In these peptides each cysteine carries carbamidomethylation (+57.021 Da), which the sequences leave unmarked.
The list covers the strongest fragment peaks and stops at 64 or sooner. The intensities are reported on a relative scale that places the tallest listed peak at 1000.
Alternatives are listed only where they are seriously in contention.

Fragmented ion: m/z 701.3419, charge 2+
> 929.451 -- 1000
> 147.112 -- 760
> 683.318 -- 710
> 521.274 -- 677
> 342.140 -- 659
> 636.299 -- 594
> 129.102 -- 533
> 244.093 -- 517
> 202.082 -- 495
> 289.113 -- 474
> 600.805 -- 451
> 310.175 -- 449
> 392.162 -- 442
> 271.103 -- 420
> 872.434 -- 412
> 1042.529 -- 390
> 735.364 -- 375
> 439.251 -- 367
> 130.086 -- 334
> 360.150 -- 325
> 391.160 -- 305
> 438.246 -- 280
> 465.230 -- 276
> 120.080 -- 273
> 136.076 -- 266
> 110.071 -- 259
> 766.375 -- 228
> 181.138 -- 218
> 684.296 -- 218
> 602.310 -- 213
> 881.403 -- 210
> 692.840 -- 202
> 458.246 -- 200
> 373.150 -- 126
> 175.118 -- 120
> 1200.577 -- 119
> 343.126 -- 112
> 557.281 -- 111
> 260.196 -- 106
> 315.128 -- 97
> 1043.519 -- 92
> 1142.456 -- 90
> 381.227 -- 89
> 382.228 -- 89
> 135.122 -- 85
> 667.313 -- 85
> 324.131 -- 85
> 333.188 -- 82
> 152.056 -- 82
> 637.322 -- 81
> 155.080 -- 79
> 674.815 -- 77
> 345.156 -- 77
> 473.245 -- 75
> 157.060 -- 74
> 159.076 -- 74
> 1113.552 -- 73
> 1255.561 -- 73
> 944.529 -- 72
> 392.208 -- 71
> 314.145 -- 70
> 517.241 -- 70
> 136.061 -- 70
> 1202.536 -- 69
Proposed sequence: SNSALGHVN(deam)CTIK (confidence 99%)
Elemental formula: C57H96N18O21S | Mass error: -1.8 ppm | Matched intensity: 59% | Bonds covered: 10 of 12 | Source protein: Reticulon-4 (RTN4, Q9NQC3) | Residues: 1092-1104 | Order taken from the database: S1-N2, C10-T11
Ions assigned:
ion	m/z
y1+	147.112
y2+	260.196
y4+	521.274
y5+	636.299
y6+	735.364
y7+	872.434
y8+	929.451
y8++	465.230
y9+	1042.529
y10+	1113.552
y10++	557.281
y11++	600.805
b2+	202.082
b3+	289.113
b4+	360.150
b7+	667.313
b8+	766.375
b9+	881.403
b12+	1255.561
y1-H2O+	129.102
y1-NH3+	130.086
b3-H2O+	271.103
b4-H2O+	342.140
b4-NH3+	343.126
internal SA	159.076
imm. H	110.071

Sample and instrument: The sample was sourced from Homo sapiens. Recorded for this sample: run type: fraction series; material: primary fibroblasts, quiescent; genotype: mixed 1:1: Atg5 knockout and wild type with vector; method: SILAC 13C6 Arg/Lys heavy (wild type) vs light (Atg5-/-), high-pH fractionation, Q Exactive; silac mix: heavy wild type plus vector, light Atg5-/-; fraction: fraction 3. The spectra were recorded with HCD fragmentation.